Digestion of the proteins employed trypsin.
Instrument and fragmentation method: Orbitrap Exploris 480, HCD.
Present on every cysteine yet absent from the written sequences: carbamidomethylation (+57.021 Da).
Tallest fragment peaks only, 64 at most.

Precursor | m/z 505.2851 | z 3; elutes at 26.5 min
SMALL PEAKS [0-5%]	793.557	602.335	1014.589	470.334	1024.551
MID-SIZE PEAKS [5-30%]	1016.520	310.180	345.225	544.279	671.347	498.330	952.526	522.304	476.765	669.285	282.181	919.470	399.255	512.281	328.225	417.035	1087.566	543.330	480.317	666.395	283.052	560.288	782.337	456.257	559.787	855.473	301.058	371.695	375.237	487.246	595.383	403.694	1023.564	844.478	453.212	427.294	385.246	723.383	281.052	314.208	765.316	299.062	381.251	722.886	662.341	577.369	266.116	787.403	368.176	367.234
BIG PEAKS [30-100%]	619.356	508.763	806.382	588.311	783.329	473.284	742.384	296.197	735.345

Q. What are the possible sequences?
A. VTLIAPIAM(ox)DQGLR, probability 0.99

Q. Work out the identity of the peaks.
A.
  282.181 int IAP
  296.197 b3-H2O
  314.208 b3
  328.225 int TLI
  345.225 y3
  368.176 y6++
  371.695 y7-CH4SO++
  403.694 y7++
  427.294 b4
  456.257 y4-NH3
  470.334 a5
  473.284 y4
  476.765 y9-CH4SO++
  480.317 b5-H2O
  498.330 b5
  508.763 y9++
  512.281 y10-CH4SO++
  544.279 y10++
  577.369 b6-H2O
  588.311 y5
  595.383 b6
  671.347 y6-CH4SO
  735.345 y6
  742.384 y7-CH4SO
  806.382 y7
  855.473 y8-CH4SO
  919.470 y8
  952.526 y9-CH4SO
  1016.520 y9
  1023.564 b10-H2O
  1087.566 y10
Likely also present: HSLDTNNIPFLSR [z=3] - y3 375.237, b4 453.212, y4 522.304, y5 619.356